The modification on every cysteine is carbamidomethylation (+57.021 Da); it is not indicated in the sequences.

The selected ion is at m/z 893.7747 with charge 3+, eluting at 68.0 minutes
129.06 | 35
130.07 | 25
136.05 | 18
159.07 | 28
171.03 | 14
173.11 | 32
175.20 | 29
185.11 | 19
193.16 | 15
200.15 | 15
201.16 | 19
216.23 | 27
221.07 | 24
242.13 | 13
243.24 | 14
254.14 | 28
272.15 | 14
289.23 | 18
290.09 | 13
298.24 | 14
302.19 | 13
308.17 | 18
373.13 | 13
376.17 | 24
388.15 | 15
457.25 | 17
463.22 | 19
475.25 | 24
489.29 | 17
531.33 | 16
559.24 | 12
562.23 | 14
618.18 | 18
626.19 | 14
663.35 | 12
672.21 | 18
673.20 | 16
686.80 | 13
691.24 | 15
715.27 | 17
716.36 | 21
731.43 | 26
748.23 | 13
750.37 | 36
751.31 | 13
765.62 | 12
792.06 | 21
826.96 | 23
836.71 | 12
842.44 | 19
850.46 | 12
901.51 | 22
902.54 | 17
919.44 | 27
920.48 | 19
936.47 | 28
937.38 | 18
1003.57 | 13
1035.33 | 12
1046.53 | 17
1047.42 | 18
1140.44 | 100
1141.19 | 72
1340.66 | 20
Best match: ASLEPLHRPDSGPVTWWSTQQMR, 99%
Modifications: none; Chemical formula: C118H179N35O35S; Calculated mass: 2678.3024 Da; Precursor error: -0.0 ppm; Intensity explained: 29%; Bond coverage: 9 of 22
Marked peaks: 175.20 -> y1+, 254.14 -> b3-H2O+, 272.15 -> b3+, 289.23 -> y2-NH3+, 562.23 -> y4+, 663.35 -> y5+, 748.23 -> b7+, 750.37 -> y6+, 751.31 -> y6+ 13C, 919.44 -> y7-NH3+, 920.48 -> y7-NH3+ 13C, 936.47 -> y7+, 937.38 -> y7+ 13C, 1035.33 -> y17++, 1140.44 -> y19++

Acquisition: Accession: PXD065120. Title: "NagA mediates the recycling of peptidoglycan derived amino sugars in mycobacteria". Organism of origin: Mycolicibacterium smegmatis. Sample details: material: whole cells; medium: Middlebrook 7H9; time: mid-exponential phase (OD600 0.8); genotype: nagA deletion mutant. Proteins were proteolysed with trypsin. Mass spectrometer: Orbitrap Fusion. Fragment tolerance: 0.5 m/z.